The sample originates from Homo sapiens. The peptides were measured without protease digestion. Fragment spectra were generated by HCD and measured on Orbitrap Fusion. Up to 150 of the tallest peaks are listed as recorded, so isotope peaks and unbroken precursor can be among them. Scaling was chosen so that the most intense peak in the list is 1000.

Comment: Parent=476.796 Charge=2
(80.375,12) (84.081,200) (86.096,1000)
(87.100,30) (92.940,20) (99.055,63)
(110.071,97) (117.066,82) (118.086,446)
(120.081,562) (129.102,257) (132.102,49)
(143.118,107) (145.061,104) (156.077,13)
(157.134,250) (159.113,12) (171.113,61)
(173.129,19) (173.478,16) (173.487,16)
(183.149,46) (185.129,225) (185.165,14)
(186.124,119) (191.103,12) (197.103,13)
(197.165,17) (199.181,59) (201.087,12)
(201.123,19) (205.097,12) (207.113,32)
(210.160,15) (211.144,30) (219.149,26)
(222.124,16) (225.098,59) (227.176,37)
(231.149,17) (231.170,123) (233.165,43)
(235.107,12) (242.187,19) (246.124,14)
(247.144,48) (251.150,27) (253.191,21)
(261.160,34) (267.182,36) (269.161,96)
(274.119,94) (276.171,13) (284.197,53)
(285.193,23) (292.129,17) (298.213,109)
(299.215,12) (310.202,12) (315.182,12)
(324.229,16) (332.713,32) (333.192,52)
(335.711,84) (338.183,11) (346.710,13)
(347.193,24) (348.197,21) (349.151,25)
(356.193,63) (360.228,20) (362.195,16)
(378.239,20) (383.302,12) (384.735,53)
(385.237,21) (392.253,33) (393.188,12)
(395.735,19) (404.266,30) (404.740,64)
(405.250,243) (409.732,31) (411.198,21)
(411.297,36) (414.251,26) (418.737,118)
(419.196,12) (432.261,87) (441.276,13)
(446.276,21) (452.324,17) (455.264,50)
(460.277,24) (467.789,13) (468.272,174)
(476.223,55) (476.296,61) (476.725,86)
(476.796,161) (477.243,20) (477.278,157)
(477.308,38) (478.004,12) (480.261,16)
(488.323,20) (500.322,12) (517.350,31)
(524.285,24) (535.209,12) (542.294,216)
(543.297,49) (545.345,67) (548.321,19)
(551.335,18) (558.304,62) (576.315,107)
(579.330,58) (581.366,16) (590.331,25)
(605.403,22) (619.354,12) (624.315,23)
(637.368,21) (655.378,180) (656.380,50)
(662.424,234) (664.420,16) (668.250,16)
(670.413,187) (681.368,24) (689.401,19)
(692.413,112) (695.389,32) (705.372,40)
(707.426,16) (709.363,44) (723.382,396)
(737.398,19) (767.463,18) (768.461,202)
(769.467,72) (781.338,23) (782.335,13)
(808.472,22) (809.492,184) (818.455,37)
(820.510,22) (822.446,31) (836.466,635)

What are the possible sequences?
ALLLSVSHL
How sure: very high

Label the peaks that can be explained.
{"132.102": "y1", "269.161": "y2", "356.193": "y3", "455.264": "y4", "542.294": "y5", "655.378": "y6", "768.461": "y7", "384.735": "y7^2", "441.276": "y8^2", "185.129": "b2", "298.213": "b3", "411.297": "b4", "251.150": "y2-18", "338.183": "y3-18", "524.285": "y5-18", "637.368": "y6-18", "157.134": "a2", "383.302": "a4", "467.789": "precursor-18^2", "476.796": "precursor^2", "411.198": "internal-SVSH", "86.096": "Imm-L/I", "110.071": "Imm-H", "87.100": "Imm-L/I+i", "299.215": "b3+i", "385.237": "y7^2+i", "543.297": "y5+i", "656.380": "y6+i", "769.467": "y7+i"}

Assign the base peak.
It is Imm-L/I at m/z 86.096: the immonium ion of leucine or isoleucine.

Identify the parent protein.
Transmembrane protein 98 (TMEM98, Q9Y2Y6), residues 161 to 169.

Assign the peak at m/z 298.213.
m/z 298.213 represents b3, namely the first 3 residues (ALL), charge 1+.

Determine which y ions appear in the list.
y1, y2, y3, y4, y5, y6, y7 and y8.